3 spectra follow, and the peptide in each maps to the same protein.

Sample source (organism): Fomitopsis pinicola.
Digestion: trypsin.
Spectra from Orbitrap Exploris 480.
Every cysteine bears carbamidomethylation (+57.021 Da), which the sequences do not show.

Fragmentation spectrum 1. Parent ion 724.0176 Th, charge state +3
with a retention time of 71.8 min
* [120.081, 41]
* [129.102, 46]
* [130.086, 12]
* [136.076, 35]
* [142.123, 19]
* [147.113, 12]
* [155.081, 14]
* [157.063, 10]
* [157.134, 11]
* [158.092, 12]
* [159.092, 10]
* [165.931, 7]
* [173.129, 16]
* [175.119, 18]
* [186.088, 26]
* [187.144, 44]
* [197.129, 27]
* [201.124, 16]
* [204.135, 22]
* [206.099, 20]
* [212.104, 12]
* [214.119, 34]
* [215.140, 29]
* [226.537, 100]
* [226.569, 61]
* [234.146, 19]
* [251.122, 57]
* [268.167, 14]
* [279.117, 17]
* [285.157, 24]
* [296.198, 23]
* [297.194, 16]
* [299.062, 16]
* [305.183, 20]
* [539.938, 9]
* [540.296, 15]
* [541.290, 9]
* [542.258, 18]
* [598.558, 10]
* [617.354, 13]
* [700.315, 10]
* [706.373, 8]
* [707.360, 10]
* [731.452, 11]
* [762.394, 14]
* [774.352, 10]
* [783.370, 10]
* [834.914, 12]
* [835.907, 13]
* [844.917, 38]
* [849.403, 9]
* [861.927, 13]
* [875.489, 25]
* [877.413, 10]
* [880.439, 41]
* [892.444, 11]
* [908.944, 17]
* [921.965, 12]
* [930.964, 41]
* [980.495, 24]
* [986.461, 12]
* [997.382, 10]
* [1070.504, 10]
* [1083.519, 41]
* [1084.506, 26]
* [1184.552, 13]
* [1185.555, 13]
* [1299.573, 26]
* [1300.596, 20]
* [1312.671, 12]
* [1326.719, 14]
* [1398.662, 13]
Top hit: VNAYGPGIVDTPMWEHIDR, probability 0.99
Peak identities: 136.076 -> Y immonium; 158.092 -> y_1-NH3; 159.092 -> W immonium; 175.119 -> y_1; 214.119 -> b_2; 285.157 -> b_3; 540.296 -> y_4; 542.258 -> y_8++; 861.927 -> y_15++; 986.461 -> y_7; 1070.504 -> b_11-NH3; 1083.519 -> y_8; 1184.552 -> y_9; 1185.555 -> y_9 iso1; 1299.573 -> y_10; 1398.662 -> y_11

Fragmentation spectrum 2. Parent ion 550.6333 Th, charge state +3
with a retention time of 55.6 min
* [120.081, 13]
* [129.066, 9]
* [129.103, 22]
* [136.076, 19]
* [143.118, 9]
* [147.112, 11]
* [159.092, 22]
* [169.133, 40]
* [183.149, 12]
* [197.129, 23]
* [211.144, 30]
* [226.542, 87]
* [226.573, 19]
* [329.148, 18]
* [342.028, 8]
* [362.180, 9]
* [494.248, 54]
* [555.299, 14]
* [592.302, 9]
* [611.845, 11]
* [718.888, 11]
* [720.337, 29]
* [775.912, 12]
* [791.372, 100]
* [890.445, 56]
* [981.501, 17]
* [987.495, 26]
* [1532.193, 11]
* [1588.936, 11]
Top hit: VNDVIKEIESYGRK, probability 0.99
Peak identities: 129.103 -> y_1-H2O; 136.076 -> Y immonium; 147.112 -> y_1; 329.148 -> b_3; 555.299 -> y_9++; 611.845 -> y_10++; 718.888 -> y_12++; 775.912 -> y_13++; 981.501 -> y_8
Another precursor seems to contribute: LPVAEDMLGR, charge 2, m/z 550.79; its peaks: 211.144 -> b_2; 720.337 -> y_6; 791.372 -> y_7; 890.445 -> y_8; 987.495 -> y_9

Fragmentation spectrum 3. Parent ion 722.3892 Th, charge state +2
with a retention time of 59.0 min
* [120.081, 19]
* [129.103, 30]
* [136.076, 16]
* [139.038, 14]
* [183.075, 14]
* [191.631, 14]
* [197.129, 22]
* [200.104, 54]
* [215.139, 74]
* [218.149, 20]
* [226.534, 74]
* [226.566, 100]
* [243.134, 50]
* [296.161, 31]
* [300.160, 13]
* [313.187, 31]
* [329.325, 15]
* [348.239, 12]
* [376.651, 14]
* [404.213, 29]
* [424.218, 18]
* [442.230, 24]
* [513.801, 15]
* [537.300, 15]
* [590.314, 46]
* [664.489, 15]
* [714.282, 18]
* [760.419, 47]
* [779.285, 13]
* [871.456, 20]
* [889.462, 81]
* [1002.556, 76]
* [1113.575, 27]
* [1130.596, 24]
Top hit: ELAQIEGISVGEAK, probability 0.99
Peak identities: 129.103 -> y_1-H2O; 200.104 -> internal AQ; 215.139 -> a_2; 218.149 -> y_2; 243.134 -> b_2; 296.161 -> b_3-H2O; 313.187 -> internal LAQ; 404.213 -> y_4; 424.218 -> b_4-H2O; 442.230 -> b_4; 537.300 -> b_5-H2O; 590.314 -> y_6; 760.419 -> y_8; 871.456 -> y_9-H2O; 889.462 -> y_9; 1113.575 -> y_11-NH3; 1130.596 -> y_11

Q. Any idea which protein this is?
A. NAD-binding protein (FOMPIDRAFT_158592, S8FWU7, Fomitopsis schrenkii).

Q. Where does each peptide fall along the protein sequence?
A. VNDVIKEIESYGRK (52-65), VNAYGPGIVDTPMWEHIDR (191-209), ELAQIEGISVGEAK (210-223).

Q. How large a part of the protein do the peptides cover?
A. Covered residues: 47/270 (17%).